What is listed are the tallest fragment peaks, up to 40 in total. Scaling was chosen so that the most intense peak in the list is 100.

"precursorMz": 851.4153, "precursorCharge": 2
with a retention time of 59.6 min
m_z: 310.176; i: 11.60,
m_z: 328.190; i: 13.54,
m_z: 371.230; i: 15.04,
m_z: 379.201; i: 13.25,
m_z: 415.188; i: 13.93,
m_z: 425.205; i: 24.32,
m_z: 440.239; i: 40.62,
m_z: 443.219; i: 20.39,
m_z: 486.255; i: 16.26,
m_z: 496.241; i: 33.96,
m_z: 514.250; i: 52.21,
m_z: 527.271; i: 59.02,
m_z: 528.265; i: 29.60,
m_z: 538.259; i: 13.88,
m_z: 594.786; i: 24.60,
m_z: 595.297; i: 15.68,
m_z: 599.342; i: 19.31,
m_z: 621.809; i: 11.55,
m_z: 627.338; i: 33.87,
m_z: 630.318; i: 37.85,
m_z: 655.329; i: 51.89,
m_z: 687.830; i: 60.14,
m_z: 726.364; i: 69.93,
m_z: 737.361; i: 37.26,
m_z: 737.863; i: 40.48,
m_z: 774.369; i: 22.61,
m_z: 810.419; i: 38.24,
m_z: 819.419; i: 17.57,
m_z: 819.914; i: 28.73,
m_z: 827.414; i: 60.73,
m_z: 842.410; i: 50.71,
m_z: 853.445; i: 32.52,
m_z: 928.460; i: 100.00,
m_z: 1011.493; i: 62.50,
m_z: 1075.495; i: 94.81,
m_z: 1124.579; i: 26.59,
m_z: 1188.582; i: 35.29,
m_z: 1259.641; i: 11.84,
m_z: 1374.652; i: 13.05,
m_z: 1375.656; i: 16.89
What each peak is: 310.176 b3-H2O+, 328.190 b3+, 425.205 b4-H2O+, 440.239 y3+, 443.219 b4+, 486.255 a5+, 496.241 b5-H2O+, 514.250 b5+, 527.271 y4+, 538.259 y9++, 594.786 y10++, 599.342 a6+, 621.809 y11-NH3++, 627.338 b6+, 630.318 y11++, 655.329 y5+, 687.830 y12++, 726.364 y6+, 737.361 y13++, 737.863 y13++ M+1, 774.369 b7+, 819.419 parent-CH4SO++, 819.914 parent-CH4SO++ M+1, 827.414 y7+, 842.410 parent-H2O++, 928.460 y8+, 1075.495 y9+, 1124.579 y10-CH4SO+, 1188.582 y10+, 1259.641 y11+, 1374.652 y12+, 1375.656 y12+ M+1
Hits:
#1 EVVDAIM[+15.9949]TTAQSHQR, 99%
Mass error: +0.5 ppm | Share of listed intensity explained: 84% | Cleavages seen: 11 of 14 | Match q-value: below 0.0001 | Protein: ATP-dependent 6-phosphofructokinase, platelet type (PFKP, Q01813) | Protein's organism: Homo sapiens | Observed mass: 1700.816 Da

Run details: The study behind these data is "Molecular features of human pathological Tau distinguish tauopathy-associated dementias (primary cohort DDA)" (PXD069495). The sample was taken from Homo sapiens. Peptides were generated by digestion with trypsin. MS used: timsTOF Pro.